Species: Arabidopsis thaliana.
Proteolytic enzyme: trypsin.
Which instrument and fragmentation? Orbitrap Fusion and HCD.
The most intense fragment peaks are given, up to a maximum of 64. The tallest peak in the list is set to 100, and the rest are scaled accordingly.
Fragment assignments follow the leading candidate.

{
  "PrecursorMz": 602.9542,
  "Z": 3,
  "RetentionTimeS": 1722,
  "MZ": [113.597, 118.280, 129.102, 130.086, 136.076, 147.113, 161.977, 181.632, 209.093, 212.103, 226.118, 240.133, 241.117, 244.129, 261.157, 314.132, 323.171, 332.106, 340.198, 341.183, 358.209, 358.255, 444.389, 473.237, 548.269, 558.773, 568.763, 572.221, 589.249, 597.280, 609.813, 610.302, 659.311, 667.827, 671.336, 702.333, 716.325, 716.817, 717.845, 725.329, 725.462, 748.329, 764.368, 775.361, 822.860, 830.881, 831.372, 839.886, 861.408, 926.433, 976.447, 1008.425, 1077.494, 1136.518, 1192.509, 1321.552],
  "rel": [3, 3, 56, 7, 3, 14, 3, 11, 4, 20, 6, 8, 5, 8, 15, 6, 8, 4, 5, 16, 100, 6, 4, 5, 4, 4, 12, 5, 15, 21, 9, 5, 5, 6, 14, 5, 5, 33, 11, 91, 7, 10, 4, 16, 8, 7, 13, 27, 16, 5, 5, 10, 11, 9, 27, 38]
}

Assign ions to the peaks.
147.113,y(1)
261.157,y(2)
358.209,y(3)
473.237,y(4)
671.336,y(6)
609.813,y(10)^2
717.845,y(12)^2
775.361,y(13)^2
839.886,y(14)^2
589.249,b(5)
702.333,b(6)
1136.518,b(9)
568.763,b(9)^2
667.827,b(11)^2
725.329,b(12)^2
830.881,b(14)^2
129.102,y(1)-H2O
130.086,y(1)-NH3
244.129,y(2)-NH3
340.198,y(3)-H2O
341.183,y(3)-NH3
831.372,y(14)-NH3^2
240.133,b(2)-H2O
241.117,b(2)-NH3
572.221,b(5)-NH3
659.311,b(11)-NH3^2
716.325,b(12)-H2O^2
716.817,b(12)-NH3^2
597.280,precursor-NH3^3
212.103,internal PN
136.076,imm Y

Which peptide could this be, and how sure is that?
1. KEDTDIYRDPTDPNK - 0.99

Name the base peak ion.
You are looking at y(3) at m/z 358.209, which corresponds to the last 3 residues (PNK), charge 1+.

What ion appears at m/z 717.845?
The identity of the m/z 717.845 peak is y(12)^2: the last 12 residues (TDIYRDPTDPNK), charge 2+.

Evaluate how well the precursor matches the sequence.
Calculation gives m/z 602.9550, hence an error of -1.3 ppm.

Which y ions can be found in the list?
y1, y2, y3, y4, y6, y10, y12, y13 and y14.